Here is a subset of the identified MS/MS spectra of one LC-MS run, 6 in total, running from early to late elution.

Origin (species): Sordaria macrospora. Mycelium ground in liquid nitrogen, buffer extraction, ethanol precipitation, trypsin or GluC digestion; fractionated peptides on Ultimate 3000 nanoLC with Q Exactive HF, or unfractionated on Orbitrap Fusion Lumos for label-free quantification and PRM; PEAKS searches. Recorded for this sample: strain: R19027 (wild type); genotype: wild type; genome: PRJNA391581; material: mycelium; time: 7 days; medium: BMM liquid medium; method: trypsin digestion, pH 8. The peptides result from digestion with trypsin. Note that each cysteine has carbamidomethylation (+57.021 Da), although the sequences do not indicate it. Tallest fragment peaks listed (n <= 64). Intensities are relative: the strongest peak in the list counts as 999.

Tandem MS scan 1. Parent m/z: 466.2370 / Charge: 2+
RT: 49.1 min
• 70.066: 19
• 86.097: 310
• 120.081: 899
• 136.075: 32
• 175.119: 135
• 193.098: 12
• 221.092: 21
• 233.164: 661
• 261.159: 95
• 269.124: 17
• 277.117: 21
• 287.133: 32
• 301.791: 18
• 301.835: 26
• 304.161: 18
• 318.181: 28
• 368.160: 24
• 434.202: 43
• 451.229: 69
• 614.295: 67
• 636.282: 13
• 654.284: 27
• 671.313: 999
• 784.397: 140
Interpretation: FLGYFER
P(correct): 0.99
Modifications: none; Molecular formula: C46H62N10O11; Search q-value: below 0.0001; Precursor neutral mass: 930.459 Da; Order not fixed by the main ion series: none
Labelled peaks: y(1) 175.119; y(2) 304.161; y(3) 451.229; y(4) 614.295; y(5) 671.313; y(6) 784.397; b(2) 261.159; b(3) 318.181; y(2)-NH3 287.133; y(3)-NH3 434.202; y(5)-NH3 654.284; a(2) 233.164; int(GY-CO) 193.098; int(GY) 221.092; int(FE) 277.117; int(GYF) 368.160; imm(L/I) 86.097; imm(F) 120.081; imm(Y) 136.075

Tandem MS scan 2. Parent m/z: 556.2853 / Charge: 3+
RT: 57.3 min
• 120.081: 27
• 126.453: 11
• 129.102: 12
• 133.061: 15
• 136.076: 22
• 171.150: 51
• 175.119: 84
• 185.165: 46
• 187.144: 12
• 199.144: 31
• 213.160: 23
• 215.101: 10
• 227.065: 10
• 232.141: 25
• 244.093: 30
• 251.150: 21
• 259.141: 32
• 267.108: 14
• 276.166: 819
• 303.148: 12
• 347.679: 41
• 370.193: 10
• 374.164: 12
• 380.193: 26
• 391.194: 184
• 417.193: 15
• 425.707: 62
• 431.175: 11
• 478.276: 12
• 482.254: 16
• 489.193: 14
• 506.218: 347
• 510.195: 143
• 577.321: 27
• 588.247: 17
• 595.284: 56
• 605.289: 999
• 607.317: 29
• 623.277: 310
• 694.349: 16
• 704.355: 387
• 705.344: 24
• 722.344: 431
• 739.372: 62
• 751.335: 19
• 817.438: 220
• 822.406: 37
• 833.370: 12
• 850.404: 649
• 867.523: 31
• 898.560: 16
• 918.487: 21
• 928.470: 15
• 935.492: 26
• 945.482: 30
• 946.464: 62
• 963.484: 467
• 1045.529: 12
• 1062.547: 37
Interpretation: DQEHLVQLVVDDTR
P(correct): 0.99
Modifications: none; Molecular formula: C70H115N21O26; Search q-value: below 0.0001; Precursor neutral mass: 1665.834 Da; Order not fixed by the main ion series: D1-Q2, E3-H4
Labelled peaks: y(1) 175.119; y(2) 276.166; y(3) 391.194; y(4) 506.218; y(5) 605.289; y(5)²⁺ 303.148; y(6) 704.355; y(7) 817.438; b(2) 244.093; b(4) 510.195; b(5) 623.277; b(6) 722.344; b(7) 850.404; b(7)²⁺ 425.707; b(8) 963.484; b(8)²⁺ 482.254; b(9) 1062.547; y(2)-NH3 259.141; y(3)-NH3 374.164; y(4)-NH3 489.193; y(8)-NH3 928.470; b(2)-NH3 227.065; b(7)-NH3 833.370; b(7)-NH3²⁺ 417.193; b(8)-NH3 946.464; b(9)-NH3 1045.529; a(5) 595.284; a(6) 694.349; a(7) 822.406; a(8) 935.492; int(VV-CO) 171.150; int(LV-CO) 185.165; int(VV) 199.144; int(LV) 213.160; int(VD) 215.101; int(HL) 251.150; int(EH) 267.108; int(EHL) 380.193; int(VDDT) 431.175; int(HLVQ) 478.276

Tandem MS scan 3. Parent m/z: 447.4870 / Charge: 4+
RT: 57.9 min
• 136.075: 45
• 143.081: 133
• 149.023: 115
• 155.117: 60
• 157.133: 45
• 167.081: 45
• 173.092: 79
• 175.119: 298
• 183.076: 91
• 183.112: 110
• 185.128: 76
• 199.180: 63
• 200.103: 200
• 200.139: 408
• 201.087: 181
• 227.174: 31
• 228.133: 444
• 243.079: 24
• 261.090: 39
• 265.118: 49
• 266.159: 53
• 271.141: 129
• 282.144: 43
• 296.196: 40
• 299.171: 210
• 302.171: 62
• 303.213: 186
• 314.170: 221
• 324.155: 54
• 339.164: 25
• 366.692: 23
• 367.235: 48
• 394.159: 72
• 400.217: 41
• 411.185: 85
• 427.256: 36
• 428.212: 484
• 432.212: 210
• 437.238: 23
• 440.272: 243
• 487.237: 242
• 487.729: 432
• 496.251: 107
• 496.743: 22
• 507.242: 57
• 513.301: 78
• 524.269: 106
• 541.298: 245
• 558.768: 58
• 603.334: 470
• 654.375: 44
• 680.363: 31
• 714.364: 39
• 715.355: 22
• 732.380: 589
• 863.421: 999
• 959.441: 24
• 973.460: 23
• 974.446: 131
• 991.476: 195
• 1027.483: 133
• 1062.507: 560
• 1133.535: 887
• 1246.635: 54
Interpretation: NLAELIAAQMEYHKR
P(correct): 0.99
Modifications: none; Molecular formula: C78H127N23O23S; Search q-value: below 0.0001; Precursor neutral mass: 1785.919 Da; Order not fixed by the main ion series: N1-L2
Labelled peaks: y(1) 175.119; y(2) 303.213; y(3) 440.272; y(4) 603.334; y(4)²⁺ 302.171; y(5) 732.380; y(5)²⁺ 366.692; y(6) 863.421; y(6)²⁺ 432.212; y(7) 991.476; y(8) 1062.507; y(10) 1246.635; y(11)²⁺ 680.363; b(2) 228.133; b(3) 299.171; b(4) 428.212; b(5) 541.298; b(6) 654.375; y(5)-H2O 714.364; y(5)-NH3 715.355; y(7)-H2O 973.460; y(7)-NH3 974.446; y(7)-H2O²⁺ 487.237; y(7)-NH3²⁺ 487.729; y(9)-NH3²⁺ 558.768; b(3)-NH3 282.144; b(4)-NH3 411.185; b(5)-NH3 524.269; a(2) 200.139; a(4) 400.217; a(5) 513.301; int(AA) 143.081; int(LA-CO) 157.133; int(AE-CO) 173.092; int(AE-H2O) 183.076; int(LA) 185.128; int(LI-CO) 199.180; int(AQ) 200.103; int(AE) 201.087; int(LI) 227.174; int(ME-H2O) 243.079; int(ME) 261.090; int(HK) 266.159; int(AAQ) 271.141; int(LAE) 314.170; int(LAEL) 427.256; imm(Y) 136.075

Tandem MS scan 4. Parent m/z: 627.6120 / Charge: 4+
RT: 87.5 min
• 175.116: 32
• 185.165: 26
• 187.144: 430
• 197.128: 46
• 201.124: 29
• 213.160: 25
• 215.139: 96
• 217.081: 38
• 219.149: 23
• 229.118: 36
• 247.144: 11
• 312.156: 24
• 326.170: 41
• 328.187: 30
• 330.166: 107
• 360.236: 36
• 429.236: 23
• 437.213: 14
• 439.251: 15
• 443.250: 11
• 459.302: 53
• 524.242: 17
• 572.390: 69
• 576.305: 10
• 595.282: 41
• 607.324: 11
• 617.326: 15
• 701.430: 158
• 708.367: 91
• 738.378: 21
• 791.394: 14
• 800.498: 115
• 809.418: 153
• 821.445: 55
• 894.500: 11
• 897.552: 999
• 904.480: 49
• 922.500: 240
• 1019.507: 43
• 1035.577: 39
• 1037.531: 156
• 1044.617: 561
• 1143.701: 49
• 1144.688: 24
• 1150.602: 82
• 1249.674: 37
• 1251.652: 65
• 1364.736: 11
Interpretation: TLTAVHDAILTDLVFPVEIVGKR
P(correct): 0.99
Modifications: none; Molecular formula: C115H191N29O33; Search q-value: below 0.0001; Precursor neutral mass: 2506.419 Da; Order not fixed by the main ion series: T1-L2, T3-D7, T11-D12, G21-K22
Labelled peaks: y(1) 175.116; y(3) 360.236; y(4) 459.302; y(5) 572.390; y(6) 701.430; y(7) 800.498; y(8) 897.552; y(9) 1044.617; y(10) 1143.701; b(2) 215.139; b(7) 738.378; b(8) 809.418; b(9) 922.500; b(10) 1035.577; b(12) 1251.652; b(13) 1364.736; b(2)-H2O 197.128; b(8)-H2O 791.394; b(9)-H2O 904.480; b(12)-H2O²⁺ 617.326; a(2) 187.144; a(9) 894.500; int(LV-CO) 185.165; int(DL-CO) 201.124; int(LV) 213.160; int(TD) 217.081; int(VF-CO) 219.149; int(DL) 229.118; int(VF) 247.144; int(LTD-H2O) 312.156; int(PVE) 326.170; int(DLV) 328.187; int(LTD) 330.166; int(TDLV) 429.236; int(HDAI) 437.213; int(ILTD) 443.250

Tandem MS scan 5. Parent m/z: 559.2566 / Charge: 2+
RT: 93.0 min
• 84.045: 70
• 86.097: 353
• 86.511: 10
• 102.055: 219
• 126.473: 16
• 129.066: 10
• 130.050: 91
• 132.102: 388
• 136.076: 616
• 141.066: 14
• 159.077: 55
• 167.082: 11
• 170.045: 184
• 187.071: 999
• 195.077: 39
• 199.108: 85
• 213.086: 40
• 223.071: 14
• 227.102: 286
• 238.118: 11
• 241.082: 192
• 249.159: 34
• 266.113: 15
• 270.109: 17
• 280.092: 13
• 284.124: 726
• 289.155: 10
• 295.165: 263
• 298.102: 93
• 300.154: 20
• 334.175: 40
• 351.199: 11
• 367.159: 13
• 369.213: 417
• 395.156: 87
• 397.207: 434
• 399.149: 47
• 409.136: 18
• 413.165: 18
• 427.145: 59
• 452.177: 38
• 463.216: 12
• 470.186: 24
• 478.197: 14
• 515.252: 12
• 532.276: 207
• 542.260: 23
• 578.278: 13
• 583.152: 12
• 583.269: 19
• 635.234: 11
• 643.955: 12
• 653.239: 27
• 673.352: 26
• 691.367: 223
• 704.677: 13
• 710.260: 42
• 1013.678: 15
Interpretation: [Gln->pyro-Glu]-QEGEPEGLYL
P(correct): 0.99
Modifications: cyclisation to pyroglutamate on the N-terminus; Molecular formula: C50H72N10O19; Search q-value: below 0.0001; Precursor neutral mass: 1116.499 Da; Order not fixed by the main ion series: Q1-E2, P5-E6
Labelled peaks: y(1) 132.102; y(2) 295.165; y(6) 691.367; b(2) 241.082; b(3) 298.102; b(4) 427.145; b(6) 653.239; b(7) 710.260; y(6)-H2O 673.352; b(2)-H2O 223.071; b(3)-H2O 280.092; b(4)-H2O 409.136; b(6)-H2O 635.234; a(1) 84.045; a(2) 213.086; a(3) 270.109; a(4) 399.149; int(GEP-H2O) 266.113; int(GEP) 284.124; int(EGL) 300.154; int(GLY) 334.175; int(PEGL) 397.207; int(EGEP) 413.165; int(EGLY) 463.216; imm(L/I) 86.097; imm(E) 102.055; imm(Y) 136.076

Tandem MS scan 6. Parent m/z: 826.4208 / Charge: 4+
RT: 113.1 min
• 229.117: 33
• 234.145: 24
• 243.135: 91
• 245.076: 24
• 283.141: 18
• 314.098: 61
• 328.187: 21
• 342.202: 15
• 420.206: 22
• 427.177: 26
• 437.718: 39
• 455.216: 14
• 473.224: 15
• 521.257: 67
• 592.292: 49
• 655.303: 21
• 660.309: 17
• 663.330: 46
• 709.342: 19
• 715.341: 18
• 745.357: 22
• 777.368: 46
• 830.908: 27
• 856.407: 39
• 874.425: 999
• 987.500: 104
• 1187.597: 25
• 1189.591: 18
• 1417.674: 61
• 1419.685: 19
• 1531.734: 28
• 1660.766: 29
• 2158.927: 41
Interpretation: IETELETVCKDVLEVLDESLIPNAATGESK
P(correct): 0.90
Modifications: only the fixed ones; Molecular formula: C141H236N34O54S; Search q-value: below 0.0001; Precursor neutral mass: 3301.654 Da; Order not fixed by the main ion series: I1-E2, T3-E4, L5-E6, T7-V12, L13-L20, G27-E28, S29-K30
Labelled peaks: y(2) 234.145; y(4) 420.206; y(5) 521.257; y(6) 592.292; y(7) 663.330; y(8) 777.368; y(9) 874.425; y(9)²⁺ 437.718; y(10) 987.500; b(2) 243.135; b(4) 473.224; b(6) 715.341; b(12) 1417.674; b(12)²⁺ 709.342; y(9)-H2O 856.407; b(4)-H2O 455.216; int(EV) 229.117; int(DE) 245.076; int(PNA) 283.141; int(DVL) 328.187; int(VLE) 342.202